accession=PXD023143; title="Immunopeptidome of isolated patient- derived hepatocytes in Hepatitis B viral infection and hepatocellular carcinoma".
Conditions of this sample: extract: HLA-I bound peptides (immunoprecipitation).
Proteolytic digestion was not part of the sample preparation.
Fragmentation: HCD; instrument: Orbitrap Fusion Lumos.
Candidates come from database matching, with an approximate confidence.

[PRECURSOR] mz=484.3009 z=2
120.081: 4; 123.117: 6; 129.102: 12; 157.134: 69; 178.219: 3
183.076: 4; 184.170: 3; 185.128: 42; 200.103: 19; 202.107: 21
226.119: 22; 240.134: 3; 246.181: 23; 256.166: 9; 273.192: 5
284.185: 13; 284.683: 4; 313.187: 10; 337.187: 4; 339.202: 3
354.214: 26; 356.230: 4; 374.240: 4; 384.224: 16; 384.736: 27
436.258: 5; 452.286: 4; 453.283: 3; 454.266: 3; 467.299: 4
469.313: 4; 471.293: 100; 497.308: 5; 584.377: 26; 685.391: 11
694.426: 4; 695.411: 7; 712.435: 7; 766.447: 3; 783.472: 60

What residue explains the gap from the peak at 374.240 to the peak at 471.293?
Gap: 97.053 | Match: proline (P) | Residue mass: 97.053

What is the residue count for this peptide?
The peptide has 9 residues.

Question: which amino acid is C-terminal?
The residue is valine (V).

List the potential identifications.
ALAQIPQKV (99%)

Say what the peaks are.
a2 157.13 | b2 185.13 | internal AQ 200.10 | internal PQ 226.12 | y2 246.18 | b3 256.17 | internal LAQ 313.19 | internal QIP 339.20 | internal PQK 354.21 | y3-H2O 356.23 | y3 374.24 | b4 384.22 | y4-H2O 453.28 | y4-NH3 454.27 | internal IPQK 467.30 | a5 469.31 | y4 471.29 | b5 497.31 | y5 584.38 | y6-NH3 695.41 | y6 712.44 | y7-NH3 766.45 | y7 783.47

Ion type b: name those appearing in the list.
b2, b3, b4 and b5.

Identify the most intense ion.
The ion observed at m/z 471.293 is y4. It represents the last 4 residues (PQKV), charge 1+.

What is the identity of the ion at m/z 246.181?
The peak at m/z 246.181 is y2: the last 2 residues (KV), charge 1+.